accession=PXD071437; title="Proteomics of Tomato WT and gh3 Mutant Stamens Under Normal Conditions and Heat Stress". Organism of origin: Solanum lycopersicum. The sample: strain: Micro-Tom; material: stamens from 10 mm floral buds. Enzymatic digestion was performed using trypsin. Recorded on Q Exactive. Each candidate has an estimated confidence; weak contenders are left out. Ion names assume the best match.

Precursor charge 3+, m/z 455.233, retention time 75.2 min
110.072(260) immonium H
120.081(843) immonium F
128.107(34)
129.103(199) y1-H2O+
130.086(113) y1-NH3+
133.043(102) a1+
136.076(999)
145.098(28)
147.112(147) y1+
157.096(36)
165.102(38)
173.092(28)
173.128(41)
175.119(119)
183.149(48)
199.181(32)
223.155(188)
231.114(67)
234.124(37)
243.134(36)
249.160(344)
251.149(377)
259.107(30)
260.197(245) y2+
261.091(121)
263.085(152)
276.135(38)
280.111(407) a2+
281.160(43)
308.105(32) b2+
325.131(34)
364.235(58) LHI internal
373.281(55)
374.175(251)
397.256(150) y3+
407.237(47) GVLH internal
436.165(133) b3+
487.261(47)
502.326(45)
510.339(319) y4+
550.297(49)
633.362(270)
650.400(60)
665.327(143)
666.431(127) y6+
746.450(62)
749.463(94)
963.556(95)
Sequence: C[Carbamidomethyl]FQFDGVLHIK, 0.99
Share of listed intensity explained: 44%; Backbone bonds with an ion: 7 of 10; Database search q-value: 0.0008; Taxon: Solanum lycopersicum; Measured neutral mass: 1362.677 Da; Residues whose order the peaks leave open: C1-F2, F4-D5, G6-V7